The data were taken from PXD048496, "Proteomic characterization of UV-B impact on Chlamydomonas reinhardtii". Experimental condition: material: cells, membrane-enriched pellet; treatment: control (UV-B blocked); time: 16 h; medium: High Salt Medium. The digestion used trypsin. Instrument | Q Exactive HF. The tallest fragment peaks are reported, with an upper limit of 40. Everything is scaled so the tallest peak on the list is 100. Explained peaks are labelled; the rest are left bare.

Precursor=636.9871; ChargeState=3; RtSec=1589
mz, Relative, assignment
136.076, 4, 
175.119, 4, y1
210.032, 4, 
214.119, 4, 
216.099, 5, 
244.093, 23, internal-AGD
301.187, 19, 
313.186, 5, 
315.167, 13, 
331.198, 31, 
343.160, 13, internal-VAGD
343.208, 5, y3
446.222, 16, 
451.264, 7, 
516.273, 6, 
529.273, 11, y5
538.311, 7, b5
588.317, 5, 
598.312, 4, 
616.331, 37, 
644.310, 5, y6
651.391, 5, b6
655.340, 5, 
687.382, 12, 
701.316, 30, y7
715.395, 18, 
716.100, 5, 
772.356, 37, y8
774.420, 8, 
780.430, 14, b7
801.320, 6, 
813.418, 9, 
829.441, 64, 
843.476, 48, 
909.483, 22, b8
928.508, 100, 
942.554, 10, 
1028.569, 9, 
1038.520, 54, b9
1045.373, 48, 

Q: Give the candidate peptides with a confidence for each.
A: RGPVQLEEEVAGDADAPR (99%)

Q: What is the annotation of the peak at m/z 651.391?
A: It is b6 at m/z 651.391: the first 6 residues (RGPVQL), charge 1+.

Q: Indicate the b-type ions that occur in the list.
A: b5, b6, b7, b8 and b9.